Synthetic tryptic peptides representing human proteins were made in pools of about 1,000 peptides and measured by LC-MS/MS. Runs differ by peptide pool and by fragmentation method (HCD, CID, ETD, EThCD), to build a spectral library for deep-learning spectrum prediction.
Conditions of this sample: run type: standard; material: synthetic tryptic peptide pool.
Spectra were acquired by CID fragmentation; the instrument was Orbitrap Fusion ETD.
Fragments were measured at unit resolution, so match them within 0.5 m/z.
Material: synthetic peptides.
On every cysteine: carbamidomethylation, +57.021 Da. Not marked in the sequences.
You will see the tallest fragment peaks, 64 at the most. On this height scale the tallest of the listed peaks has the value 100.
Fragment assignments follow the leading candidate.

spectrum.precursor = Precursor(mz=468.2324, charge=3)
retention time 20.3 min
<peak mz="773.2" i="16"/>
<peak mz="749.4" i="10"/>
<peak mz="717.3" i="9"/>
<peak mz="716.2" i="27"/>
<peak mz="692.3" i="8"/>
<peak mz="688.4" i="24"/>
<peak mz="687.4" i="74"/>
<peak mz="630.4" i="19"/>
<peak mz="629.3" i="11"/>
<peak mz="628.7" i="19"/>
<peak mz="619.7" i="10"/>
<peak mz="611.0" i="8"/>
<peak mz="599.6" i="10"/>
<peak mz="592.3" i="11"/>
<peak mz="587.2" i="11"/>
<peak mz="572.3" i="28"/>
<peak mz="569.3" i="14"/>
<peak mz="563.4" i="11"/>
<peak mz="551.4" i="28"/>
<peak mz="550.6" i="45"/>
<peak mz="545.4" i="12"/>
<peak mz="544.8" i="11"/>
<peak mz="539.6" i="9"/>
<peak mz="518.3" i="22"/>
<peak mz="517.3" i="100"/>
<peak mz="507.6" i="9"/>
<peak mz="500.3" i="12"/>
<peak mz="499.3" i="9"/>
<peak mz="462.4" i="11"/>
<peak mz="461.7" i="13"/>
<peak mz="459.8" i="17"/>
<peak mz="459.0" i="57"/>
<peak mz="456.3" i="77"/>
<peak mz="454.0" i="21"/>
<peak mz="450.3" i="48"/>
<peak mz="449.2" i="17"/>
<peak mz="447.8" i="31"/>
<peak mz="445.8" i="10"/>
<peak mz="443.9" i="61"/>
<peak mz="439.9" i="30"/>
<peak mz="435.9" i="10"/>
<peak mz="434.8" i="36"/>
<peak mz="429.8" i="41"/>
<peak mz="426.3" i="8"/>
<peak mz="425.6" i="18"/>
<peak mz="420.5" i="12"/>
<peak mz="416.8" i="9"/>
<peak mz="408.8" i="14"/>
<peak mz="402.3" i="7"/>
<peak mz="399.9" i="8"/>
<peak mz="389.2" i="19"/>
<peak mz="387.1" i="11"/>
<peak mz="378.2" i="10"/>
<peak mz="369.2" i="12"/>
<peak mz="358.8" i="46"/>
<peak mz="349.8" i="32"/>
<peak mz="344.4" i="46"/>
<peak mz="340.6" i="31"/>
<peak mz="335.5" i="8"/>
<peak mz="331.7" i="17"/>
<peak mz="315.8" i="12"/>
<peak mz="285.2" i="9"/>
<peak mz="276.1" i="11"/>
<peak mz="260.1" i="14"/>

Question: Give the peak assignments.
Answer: 260.1 y2 +LK | 389.2 y3 +E | 517.3 y4 +Q | 630.4 y5 +L | 687.4 y6 +G | 344.4 y6²⁺ | 408.8 y7²⁺ +E | 459.0 y8²⁺ +T | 587.2 b6 | 716.2 b7 +E | 358.8 b7²⁺ | 773.2 b8 +G | 387.1 b8²⁺ | 443.9 b9²⁺ +L | 572.3 b11²⁺ +QE | 628.7 b12²⁺ +L | 500.3 y4-NH3 | 399.9 y7-H2O²⁺ | 569.3 b6-H2O | 349.8 b7-H2O²⁺ | 518.3 y4 13C | 688.4 y6 13C | 717.3 b7 13C

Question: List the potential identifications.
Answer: SSHSSTEGLQELK (99%)

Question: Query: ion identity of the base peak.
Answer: The ion y4 accounts for m/z 517.3: the last 4 residues (QELK), charge 1+.

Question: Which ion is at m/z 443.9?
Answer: m/z 443.9 represents b9²⁺, namely the first 9 residues (SSHSSTEGL), charge 2+.

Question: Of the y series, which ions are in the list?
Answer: y2, y3, y4, y5, y6, y7 and y8.